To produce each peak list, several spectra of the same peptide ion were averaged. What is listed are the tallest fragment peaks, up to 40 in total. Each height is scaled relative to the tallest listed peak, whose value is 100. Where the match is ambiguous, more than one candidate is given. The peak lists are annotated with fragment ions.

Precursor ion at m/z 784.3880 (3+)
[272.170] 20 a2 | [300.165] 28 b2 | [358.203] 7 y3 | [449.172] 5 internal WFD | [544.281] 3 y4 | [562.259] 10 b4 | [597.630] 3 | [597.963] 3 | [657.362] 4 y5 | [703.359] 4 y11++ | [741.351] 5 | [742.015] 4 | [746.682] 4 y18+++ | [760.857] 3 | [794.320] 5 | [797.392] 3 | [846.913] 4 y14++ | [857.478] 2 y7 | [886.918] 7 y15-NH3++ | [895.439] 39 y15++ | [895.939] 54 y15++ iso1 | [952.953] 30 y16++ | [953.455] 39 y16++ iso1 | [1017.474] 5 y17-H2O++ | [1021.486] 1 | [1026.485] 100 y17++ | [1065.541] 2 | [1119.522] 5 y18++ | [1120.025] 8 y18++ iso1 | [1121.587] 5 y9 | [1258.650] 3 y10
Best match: LWFDPTADFHTYSILWNPK
Reliability: 99%
Modified residues: none
Residues the ladder does not order: T6-D8, T11-Y12, S13-I14, N17-K19

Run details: Species sampled: Zea mays. Fragmentation method: CID.